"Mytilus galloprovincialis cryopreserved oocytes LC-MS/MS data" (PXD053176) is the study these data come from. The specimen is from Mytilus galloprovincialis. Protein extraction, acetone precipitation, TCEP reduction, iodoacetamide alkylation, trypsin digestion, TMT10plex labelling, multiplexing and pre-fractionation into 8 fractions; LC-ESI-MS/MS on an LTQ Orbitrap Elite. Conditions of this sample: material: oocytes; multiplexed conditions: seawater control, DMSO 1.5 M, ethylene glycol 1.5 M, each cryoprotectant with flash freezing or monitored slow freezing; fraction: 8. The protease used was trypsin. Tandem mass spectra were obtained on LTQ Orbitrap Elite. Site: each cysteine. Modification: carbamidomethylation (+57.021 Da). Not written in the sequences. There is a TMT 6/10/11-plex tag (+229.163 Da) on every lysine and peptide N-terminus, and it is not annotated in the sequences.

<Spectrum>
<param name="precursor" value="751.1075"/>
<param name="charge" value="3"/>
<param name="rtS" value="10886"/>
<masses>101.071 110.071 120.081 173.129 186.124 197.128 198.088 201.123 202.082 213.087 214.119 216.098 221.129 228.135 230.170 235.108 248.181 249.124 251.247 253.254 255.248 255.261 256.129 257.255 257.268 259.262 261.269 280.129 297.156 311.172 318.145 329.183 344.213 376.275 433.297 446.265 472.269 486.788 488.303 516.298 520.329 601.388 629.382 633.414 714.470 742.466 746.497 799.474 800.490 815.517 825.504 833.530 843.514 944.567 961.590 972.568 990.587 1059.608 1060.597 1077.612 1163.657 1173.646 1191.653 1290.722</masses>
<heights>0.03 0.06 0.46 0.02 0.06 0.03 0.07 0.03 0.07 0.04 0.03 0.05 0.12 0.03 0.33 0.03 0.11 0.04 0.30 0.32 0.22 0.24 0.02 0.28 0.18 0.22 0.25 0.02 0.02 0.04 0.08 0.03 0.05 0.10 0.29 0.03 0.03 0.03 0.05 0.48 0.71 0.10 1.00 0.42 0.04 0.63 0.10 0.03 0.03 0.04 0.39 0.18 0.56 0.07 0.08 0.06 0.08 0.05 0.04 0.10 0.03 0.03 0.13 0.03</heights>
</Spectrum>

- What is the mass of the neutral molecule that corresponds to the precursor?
  The m/z less the proton mass (1.00728), all multiplied by 3, is 2250.301 Da.

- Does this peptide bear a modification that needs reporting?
  The answer is no.

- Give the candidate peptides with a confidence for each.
  NTALLTFSNVQSLISGK
Chance of being right: 0.99

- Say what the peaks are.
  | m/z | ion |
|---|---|
| 376.275 | y(1) |
| 433.297 | y(2) |
| 520.329 | y(3) |
| 633.414 | y(4) |
| 746.497 | y(5) |
| 833.530 | y(6) |
| 961.590 | y(7) |
| 344.213 | b(1) |
| 516.298 | b(3) |
| 629.382 | b(4) |
| 742.466 | b(5) |
| 843.514 | b(6) |
| 990.587 | b(7) |
| 1077.612 | b(8) |
| 1191.653 | b(9) |
| 1290.722 | b(10) |
| 815.517 | y(6)-H2O |
| 944.567 | y(7)-NH3 |
| 825.504 | b(6)-H2O |
| 972.568 | b(7)-H2O |
| 1059.608 | b(8)-H2O |
| 1060.597 | b(8)-NH3 |
| 1173.646 | b(9)-H2O |
| 488.303 | a(3) |
| 601.388 | a(4) |
| 714.470 | a(5) |
| 1163.657 | a(9) |
| 173.129 | int(SL-CO) |
| 186.124 | int(NV-CO) |
| 198.088 | int(QS-H2O) |
| 201.123 | int(SL) |
| 202.082 | int(SN) |
| 214.119 | int(NV) |
| 216.098 | int(QS) |
| 221.129 | int(TF-CO) |
| 228.135 | int(VQ) |
| 235.108 | int(FS) |
| 249.124 | int(TF) |
| 311.172 | int(QSL-H2O) |
| 329.183 | int(QSL) |
| 101.071 | Q immonium |
| 120.081 | F immonium |
| 230.170 | cleaved tag |

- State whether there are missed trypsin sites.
  Missed sites: 0.